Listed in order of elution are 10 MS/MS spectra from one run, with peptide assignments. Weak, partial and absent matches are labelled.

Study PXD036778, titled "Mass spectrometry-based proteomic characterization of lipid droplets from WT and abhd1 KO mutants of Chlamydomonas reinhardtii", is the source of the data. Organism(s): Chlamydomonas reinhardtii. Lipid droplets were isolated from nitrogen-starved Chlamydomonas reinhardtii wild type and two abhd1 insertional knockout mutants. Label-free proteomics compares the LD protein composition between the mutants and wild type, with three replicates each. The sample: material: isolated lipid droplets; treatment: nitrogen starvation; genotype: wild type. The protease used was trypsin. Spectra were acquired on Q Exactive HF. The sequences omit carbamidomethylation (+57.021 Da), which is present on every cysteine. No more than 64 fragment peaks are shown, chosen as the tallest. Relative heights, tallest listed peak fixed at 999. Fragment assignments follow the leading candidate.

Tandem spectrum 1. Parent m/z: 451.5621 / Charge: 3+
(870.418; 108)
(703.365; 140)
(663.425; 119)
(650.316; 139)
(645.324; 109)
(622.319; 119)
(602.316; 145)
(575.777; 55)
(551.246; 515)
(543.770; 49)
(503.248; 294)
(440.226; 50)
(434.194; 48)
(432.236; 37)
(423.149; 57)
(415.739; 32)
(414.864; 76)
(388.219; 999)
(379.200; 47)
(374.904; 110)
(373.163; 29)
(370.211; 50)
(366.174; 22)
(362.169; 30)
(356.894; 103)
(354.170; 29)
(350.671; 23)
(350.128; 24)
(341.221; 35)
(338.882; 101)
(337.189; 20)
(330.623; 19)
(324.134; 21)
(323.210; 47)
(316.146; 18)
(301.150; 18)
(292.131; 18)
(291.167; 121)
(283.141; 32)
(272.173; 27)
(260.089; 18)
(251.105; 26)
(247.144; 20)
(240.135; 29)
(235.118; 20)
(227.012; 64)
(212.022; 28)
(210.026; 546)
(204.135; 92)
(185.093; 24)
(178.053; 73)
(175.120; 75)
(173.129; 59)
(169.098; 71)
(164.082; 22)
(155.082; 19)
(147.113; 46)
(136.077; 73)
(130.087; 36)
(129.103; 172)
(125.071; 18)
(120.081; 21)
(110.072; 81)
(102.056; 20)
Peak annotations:
y1: 147.113
y2: 204.135
y3: 291.167
y4: 388.219
y5: 503.248
y6: 602.316
y7: 703.365
b3: 379.200
b5: 551.246
b6: 650.316
y1-H2O: 129.103
y1-NH3: 130.087
y4-H2O: 370.211
b3-NH3: 362.169
a6: 622.319
int PS: 185.093
int YS: 251.105
int SGD: 260.089
int YSGD: 423.149
imm(Y): 136.077
Candidate sequences:
1) KYSGDVTVDPSGK (prob. 99%)

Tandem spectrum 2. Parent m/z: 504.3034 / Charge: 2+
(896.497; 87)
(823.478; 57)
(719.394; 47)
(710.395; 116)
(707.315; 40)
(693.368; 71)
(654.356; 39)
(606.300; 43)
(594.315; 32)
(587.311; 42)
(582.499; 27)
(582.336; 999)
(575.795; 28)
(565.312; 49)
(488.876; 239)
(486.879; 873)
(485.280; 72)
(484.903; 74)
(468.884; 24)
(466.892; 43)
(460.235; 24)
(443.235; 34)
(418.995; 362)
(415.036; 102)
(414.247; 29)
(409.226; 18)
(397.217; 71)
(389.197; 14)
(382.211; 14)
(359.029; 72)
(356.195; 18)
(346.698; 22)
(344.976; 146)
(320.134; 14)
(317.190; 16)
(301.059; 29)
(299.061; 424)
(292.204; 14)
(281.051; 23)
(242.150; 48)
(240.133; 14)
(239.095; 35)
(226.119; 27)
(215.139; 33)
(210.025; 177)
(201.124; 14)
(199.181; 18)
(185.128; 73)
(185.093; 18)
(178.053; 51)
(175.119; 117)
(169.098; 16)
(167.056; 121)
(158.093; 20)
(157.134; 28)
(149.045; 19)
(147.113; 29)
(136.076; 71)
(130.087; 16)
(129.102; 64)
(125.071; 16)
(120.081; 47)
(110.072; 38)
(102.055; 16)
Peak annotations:
y1: 175.119
y3: 317.190
y4: 414.247
y5: 485.280
y6: 582.336
y7: 710.395
y8: 823.478
b2: 185.128
y1-NH3: 158.093
y4-NH3: 397.217
y6-NH3: 565.312
y7-NH3: 693.368
a2: 157.134
int APA: 240.133
Candidate sequences:
1) IALQPAPAAR (prob. 99%)

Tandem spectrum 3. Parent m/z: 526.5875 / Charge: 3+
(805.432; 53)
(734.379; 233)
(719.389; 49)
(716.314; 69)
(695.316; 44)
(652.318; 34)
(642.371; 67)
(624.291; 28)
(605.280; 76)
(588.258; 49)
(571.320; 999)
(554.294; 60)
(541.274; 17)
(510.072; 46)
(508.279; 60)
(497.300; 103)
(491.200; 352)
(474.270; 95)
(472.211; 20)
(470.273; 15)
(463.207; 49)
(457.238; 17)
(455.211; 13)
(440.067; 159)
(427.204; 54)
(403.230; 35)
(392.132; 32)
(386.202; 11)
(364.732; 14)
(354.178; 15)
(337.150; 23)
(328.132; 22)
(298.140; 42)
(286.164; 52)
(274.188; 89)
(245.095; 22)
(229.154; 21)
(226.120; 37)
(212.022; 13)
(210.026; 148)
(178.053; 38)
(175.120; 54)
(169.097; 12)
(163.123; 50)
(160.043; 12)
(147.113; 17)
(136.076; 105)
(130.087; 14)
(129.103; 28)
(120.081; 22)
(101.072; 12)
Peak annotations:
y1: 175.120
y2: 274.188
y3: 403.230
y4: 474.270
y5: 571.320
y5²⁺: 286.164
y6: 734.379
b2: 245.095
b3: 392.132
b4: 491.200
b5: 588.258
b6: 716.314
y3-NH3: 386.202
y4-NH3: 457.238
y5-NH3: 554.294
b3-CH4SO: 328.132
b4-CH4SO: 427.204
b6-CH4SO: 652.318
a4: 463.207
int PA: 169.097
int PQ: 226.120
int PAE: 298.140
int PQQ: 354.178
imm(Q): 101.072
imm(Y): 136.076
Candidate sequences:
1) M(+15.99)PM(+15.99)VPQQYPAEVR (prob. 99%)

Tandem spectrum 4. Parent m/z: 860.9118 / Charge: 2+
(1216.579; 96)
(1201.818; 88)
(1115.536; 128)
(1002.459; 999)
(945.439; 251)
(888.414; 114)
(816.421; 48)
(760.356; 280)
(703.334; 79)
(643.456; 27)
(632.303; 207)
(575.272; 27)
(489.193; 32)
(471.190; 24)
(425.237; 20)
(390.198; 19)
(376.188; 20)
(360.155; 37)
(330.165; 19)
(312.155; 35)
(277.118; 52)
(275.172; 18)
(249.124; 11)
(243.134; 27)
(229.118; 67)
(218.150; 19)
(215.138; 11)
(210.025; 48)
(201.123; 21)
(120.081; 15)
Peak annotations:
y2: 218.150
y3: 275.172
y4: 390.198
y6: 575.272
y7: 632.303
y8: 703.334
y9: 760.356
y11: 888.414
y12: 945.439
y13: 1002.459
y14: 1115.536
y15: 1216.579
b2: 229.118
b3: 376.188
a2: 201.123
int TL: 215.138
int EF-CO: 249.124
int EF: 277.118
imm(F): 120.081
Candidate sequences:
1) VEFETLGGGAGAGGQDGAK (prob. 99%)

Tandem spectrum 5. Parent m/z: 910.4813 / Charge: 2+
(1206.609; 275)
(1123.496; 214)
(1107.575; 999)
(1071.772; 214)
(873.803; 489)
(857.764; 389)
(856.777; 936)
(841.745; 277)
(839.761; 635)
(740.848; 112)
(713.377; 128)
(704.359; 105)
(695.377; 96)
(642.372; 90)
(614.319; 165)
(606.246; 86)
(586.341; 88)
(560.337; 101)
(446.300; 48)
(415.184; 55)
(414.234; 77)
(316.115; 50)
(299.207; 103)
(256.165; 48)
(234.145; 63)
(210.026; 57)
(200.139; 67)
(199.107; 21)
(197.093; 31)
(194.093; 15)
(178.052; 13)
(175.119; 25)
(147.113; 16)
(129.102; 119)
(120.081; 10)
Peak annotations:
y1: 147.113
y2: 234.145
y4: 446.300
y5: 560.337
y10: 1107.575
b2: 200.139
b3: 299.207
b4: 414.234
b6: 614.319
b7: 713.377
y1-H2O: 129.102
b7-H2O: 695.377
int DEA: 316.115
int VDEA: 415.184
imm(F): 120.081
Candidate sequences:
1) AKVDEAVTAFNNNVLSK (prob. 99%)

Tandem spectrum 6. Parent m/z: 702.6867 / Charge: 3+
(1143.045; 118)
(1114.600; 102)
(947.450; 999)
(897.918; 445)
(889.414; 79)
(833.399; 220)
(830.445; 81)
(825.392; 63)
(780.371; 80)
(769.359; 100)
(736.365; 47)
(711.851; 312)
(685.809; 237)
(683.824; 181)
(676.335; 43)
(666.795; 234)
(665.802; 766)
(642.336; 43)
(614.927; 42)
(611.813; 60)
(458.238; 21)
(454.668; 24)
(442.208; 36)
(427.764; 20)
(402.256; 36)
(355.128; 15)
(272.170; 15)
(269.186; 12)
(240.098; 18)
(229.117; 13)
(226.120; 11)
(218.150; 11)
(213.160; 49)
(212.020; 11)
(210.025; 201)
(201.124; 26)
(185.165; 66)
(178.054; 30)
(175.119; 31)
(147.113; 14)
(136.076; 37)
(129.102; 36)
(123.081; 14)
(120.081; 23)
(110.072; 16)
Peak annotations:
y1: 175.119
y3: 402.256
y11²⁺: 611.813
y12²⁺: 676.335
y13²⁺: 711.851
y14²⁺: 769.359
y15²⁺: 833.399
y16²⁺: 897.918
y17²⁺: 947.450
b2: 213.160
y6-NH3: 642.336
a2: 185.165
int SL: 201.124
int VE: 229.117
imm(Y): 136.076
Candidate sequences:
1) LVVEQDAEYEASLAADRAR (prob. 99%)

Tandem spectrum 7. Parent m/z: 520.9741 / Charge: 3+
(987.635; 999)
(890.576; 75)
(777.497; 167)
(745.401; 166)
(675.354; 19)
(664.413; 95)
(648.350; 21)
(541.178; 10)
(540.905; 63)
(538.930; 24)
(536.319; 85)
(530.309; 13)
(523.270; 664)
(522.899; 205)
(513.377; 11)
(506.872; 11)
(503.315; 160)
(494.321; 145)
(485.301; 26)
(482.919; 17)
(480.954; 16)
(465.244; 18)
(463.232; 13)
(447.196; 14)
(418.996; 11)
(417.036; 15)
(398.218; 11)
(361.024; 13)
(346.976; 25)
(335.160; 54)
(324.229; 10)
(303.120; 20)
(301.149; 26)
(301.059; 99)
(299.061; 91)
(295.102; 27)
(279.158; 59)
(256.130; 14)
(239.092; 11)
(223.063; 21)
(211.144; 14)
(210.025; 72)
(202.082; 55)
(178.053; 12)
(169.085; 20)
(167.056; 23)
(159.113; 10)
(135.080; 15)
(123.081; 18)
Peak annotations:
y4: 536.319
y5: 664.413
y6: 777.497
y7: 890.576
y8: 987.635
y8²⁺: 494.321
b3-H2O: 256.130
int SN: 202.082
int PI: 211.144
int VSN: 301.149
int PIL: 324.229
Candidate sequences:
1) SSVSNVPILKYVVR (prob. 90%)

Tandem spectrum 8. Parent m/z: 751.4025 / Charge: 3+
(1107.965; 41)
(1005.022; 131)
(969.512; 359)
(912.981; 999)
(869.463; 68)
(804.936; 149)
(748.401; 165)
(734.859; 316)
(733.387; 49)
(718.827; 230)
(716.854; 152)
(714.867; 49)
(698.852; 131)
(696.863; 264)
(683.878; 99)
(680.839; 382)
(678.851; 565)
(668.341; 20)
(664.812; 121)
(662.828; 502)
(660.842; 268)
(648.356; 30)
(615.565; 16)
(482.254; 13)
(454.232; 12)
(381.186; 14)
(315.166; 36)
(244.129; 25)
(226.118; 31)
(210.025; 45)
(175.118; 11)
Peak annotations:
y1: 175.118
y13²⁺: 648.356
y14²⁺: 683.878
y15²⁺: 748.401
y16²⁺: 804.936
y17²⁺: 869.463
y18²⁺: 912.981
y19²⁺: 969.512
b3: 244.129
b4: 315.166
y6-NH3: 668.341
b3-H2O: 226.118
Candidate sequences:
1) ATAAISELEAAGVAQALPGARER (prob. 90%)

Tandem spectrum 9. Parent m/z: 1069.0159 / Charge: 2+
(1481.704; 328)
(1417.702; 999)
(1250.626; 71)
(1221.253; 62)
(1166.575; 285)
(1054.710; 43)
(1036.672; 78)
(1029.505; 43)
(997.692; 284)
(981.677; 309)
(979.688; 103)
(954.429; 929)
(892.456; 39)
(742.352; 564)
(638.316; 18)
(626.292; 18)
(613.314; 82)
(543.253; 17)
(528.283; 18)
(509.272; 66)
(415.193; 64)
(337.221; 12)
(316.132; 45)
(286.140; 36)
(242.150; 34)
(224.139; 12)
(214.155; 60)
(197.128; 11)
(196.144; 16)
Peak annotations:
y4: 613.314
y5: 742.352
y7: 954.429
y9: 1166.575
y12: 1481.704
b2: 242.150
y12-CH4SO: 1417.702
b2-H2O: 224.139
b3-H2O: 337.221
b5-H2O: 509.272
b6-H2O: 638.316
a2: 214.155
int LGD: 286.140
int PAM(+15.99): 316.132
int PAM(+15.99)VL: 528.283
int PDERQ: 626.292
Candidate sequences:
1) QILGDEPAM(+15.99)VLPDERQFY (prob. 90%)

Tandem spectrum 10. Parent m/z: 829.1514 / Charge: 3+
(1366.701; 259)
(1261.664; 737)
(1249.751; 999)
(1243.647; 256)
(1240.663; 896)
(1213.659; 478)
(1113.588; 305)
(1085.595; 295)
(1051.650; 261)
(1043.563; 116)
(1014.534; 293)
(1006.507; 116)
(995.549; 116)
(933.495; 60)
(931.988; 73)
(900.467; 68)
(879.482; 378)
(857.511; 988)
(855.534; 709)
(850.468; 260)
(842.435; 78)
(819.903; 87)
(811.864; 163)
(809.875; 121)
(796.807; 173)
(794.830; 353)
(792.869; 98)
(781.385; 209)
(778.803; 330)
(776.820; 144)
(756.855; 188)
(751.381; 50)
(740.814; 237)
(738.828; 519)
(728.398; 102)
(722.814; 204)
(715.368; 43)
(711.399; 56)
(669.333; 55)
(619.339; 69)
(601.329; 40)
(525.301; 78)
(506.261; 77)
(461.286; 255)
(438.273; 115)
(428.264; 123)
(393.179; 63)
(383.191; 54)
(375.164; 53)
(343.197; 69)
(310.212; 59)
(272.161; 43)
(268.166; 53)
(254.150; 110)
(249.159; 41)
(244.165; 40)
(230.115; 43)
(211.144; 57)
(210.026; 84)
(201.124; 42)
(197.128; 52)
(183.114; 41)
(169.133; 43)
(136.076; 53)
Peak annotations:
y9: 855.534
y9²⁺: 428.264
y11: 1051.650
y13: 1249.751
b9: 728.398
b12: 995.549
Candidate sequences:
1) AALATGTAAPVAVAAPTPVPVAASLGLK (prob. 60%)